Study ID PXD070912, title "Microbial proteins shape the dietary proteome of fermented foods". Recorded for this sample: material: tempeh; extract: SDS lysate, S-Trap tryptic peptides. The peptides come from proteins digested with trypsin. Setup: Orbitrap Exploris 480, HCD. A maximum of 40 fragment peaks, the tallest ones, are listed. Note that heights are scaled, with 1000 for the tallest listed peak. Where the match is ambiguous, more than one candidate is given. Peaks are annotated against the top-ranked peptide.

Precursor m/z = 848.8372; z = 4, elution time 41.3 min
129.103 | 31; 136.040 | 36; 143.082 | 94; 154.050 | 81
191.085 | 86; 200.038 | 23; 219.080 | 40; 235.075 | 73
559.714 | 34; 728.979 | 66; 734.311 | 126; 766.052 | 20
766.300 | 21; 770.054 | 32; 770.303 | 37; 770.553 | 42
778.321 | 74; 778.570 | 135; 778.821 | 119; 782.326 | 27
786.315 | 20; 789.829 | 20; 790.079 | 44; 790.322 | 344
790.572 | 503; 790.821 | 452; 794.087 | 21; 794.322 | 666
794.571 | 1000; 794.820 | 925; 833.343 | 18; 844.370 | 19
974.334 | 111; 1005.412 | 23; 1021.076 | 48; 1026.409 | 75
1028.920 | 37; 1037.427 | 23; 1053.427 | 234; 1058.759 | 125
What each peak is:
191.085 → a2
219.080 → b2
559.714 → y8^2
734.311 → y17^3
766.300 → y6-CH4SO
770.054 → y24^4
770.303 → b7-H2O
794.322 → y25^4
794.571 → y25^4 isotope
794.820 → y25^4 2nd isotope
1026.409 → y24^3
1058.759 → y25^3
Best candidate: SMPPQC(cam)SC(cam)EDIRLNSC(cam)HSDC(cam)KSC(cam)M(ox)C(cam)TR [tentative]
Measured neutral mass: 3391.320 Da